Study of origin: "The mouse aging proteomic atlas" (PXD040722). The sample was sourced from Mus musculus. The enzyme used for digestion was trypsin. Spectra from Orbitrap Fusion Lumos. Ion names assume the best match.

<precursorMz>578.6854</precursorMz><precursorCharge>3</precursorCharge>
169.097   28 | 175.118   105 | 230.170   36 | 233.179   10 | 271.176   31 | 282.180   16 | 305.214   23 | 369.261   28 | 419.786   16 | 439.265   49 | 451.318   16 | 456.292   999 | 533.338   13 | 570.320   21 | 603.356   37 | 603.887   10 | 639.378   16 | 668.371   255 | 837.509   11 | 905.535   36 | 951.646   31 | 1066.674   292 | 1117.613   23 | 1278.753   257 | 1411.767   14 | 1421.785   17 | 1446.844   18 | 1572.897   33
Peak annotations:
ion	m/z
int(PA)	169.097
y1	175.118
y2-NH3	271.176
int(PAI)	282.180
whole tag	305.214
b1 2+	369.261
b2 2+	419.786
y4-NH3	439.265
y4	456.292
y6	668.371
b3	951.646
b4	1066.674
b6	1278.753
b8	1446.844
Best hit: (tmtpro)-K(tmtpro)TLDPDPAIR (firm, 99%)
Molecular formula: C65[13C]14H134N16[15N]4O22 | Calculated monoisotopic mass: 1733.0333 Da | Bonds covered: 7 of 9 | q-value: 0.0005 | Source protein: Exportin-2 (Cse1l, Q9ERK4) | Protein positions: 17-26 | Taxon: Mus musculus | Measured neutral mass: 1733.034 Da